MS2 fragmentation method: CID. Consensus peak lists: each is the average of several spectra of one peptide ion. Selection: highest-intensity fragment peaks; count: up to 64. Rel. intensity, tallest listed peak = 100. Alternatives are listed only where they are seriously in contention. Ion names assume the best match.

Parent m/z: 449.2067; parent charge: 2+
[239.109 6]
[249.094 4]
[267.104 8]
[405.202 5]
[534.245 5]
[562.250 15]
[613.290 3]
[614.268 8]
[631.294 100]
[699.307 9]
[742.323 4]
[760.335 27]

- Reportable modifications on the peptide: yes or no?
  None.

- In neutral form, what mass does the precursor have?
  896.399 Da; that is (m/z − 1.00728) times 2.

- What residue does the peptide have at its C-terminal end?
  Residue: arginine (R).

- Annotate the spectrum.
  405.202 → y3 +TER
534.245 → y4 +E
631.294 → y5 +P
760.335 → y6 +E
267.104 → b2 +HE
613.290 → y5-H2O
614.268 → y5-NH3
742.323 → y6-H2O
249.094 → b2-H2O
239.109 → a2

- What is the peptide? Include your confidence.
  1) HEPETER (high, 99%)

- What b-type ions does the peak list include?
  b2.

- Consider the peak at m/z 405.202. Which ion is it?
  m/z 405.202, ion y3, the last 3 residues (TER), charge 1+.